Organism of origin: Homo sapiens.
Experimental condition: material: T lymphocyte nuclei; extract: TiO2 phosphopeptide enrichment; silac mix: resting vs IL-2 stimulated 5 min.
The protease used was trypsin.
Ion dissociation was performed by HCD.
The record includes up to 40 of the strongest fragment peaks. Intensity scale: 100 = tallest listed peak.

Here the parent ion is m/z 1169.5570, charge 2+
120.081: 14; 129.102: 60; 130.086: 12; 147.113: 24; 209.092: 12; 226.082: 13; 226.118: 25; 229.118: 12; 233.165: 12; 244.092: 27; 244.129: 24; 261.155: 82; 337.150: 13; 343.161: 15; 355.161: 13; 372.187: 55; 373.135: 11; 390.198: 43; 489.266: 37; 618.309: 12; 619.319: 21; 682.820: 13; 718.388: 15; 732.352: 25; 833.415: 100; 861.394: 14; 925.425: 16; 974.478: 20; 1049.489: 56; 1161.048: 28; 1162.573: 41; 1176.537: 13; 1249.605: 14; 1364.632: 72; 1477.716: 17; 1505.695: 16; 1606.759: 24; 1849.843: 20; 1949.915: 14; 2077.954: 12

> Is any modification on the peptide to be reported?
No.

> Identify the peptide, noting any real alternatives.
FLSRDVDSEISDLENEVENK - 99%

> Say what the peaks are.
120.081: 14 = immonium F; 129.102: 60 = y1-H2O; 130.086: 12 = y1-NH3; 147.113: 24 = y1; 209.092: 12 = unknown; 226.082: 13 = EN-H2O internal; 226.118: 25 = unknown; 229.118: 12 = DL internal; 233.165: 12 = a2; 244.092: 27 = EN internal; 244.129: 24 = y2-NH3; 261.155: 82 = unknown; 337.150: 13 = unknown; 343.161: 15 = NEV internal; 355.161: 13 = unknown; 372.187: 55 = y3-H2O; 373.135: 11 = ENE internal; 390.198: 43 = y3; 489.266: 37 = y4; 618.309: 12 = y5; 619.319: 21 = b5; 682.820: 13 = b12(2+); 718.388: 15 = b6; 732.352: 25 = y6; 833.415: 100 = b7; 861.394: 14 = y7; 925.425: 16 = b16(2+); 974.478: 20 = y8; 1049.489: 56 = b9; 1161.048: 28 = precursor-NH3(2+); 1162.573: 41 = b10; 1176.537: 13 = y10; 1249.605: 14 = b11; 1364.632: 72 = b12; 1477.716: 17 = b13; 1505.695: 16 = y13; 1606.759: 24 = b14; 1849.843: 20 = b16; 1949.915: 14 = unknown; 2077.954: 12 = b18

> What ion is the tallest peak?
For m/z 833.415, the assignment is b7: the first 7 residues (FLSRDVD), charge 1+.

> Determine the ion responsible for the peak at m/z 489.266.
The ion y4 accounts for m/z 489.266: the last 4 residues (VENK), charge 1+.

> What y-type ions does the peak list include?
y1, y3, y4, y5, y6, y7, y8, y10 and y13.